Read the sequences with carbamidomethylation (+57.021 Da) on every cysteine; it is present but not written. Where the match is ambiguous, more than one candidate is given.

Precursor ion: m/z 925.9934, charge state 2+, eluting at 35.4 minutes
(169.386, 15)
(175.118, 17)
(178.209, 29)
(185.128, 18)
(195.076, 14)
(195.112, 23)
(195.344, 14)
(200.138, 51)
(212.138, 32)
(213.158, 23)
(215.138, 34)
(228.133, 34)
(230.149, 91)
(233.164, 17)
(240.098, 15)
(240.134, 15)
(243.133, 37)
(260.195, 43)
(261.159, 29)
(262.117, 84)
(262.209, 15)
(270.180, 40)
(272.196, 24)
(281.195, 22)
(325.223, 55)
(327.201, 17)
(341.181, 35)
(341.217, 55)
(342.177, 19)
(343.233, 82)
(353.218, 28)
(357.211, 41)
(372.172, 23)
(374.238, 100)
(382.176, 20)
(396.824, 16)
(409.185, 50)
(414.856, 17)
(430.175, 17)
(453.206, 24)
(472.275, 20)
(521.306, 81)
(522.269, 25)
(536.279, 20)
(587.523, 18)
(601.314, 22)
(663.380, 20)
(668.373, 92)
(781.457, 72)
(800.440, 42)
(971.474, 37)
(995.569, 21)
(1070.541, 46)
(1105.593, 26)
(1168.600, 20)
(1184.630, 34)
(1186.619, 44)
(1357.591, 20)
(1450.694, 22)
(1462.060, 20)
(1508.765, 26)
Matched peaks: {"y2 +IK": 260.195, "y3 +N": 374.238, "y4 +F": 521.306, "y5 +F": 668.373, "y6 +L": 781.457, "y12": 1508.765, "b2 +TK": 230.149, "b3 +L": 343.233, "b4 +E": 472.275, "b5 +E": 601.314, "b8 +QQN": 971.474, "b9 +V": 1070.541, "y3-NH3": 357.211, "y9-NH3": 1105.593, "b2-H2O": 212.138, "b3-H2O": 325.223, "NI-CO internal": 200.138, "VL internal": 213.158, "LE-CO internal": 215.138, "NI internal": 228.133, "LF-CO internal": 233.164, "LE internal": 243.133, "LF internal": 261.159, "FN internal": 262.117, "NVL internal": 327.201, "QNV internal": 342.177, "LEE internal": 372.172, "FFN internal": 409.185, "LFFN internal": 522.269}
Potential peptides:
  TKLEEQQNVLFFNIK (90%)
PTMs: none
Chemical formula: C85H135N21O25
Calculated monoisotopic mass: 1849.9938 Da
Precursor error: -11.6 ppm
Protein: Magnesium transport protein CorA (corA, A5FE26)
Location: 98-112
Species: Flavobacterium johnsoniae
Neutral mass: 1849.972 Da
Order not fixed by the main ion series: T1-K2, Q6-N8, I14-K15

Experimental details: Taxon: Flavobacterium johnsoniae UW101. Recorded for this sample: strain: UW101; material: soluble fraction; extract: SDS-PAGE gel bands, trypsin digest. Proteins were proteolysed with trypsin. Tandem mass spectra were obtained on Orbitrap Fusion Lumos.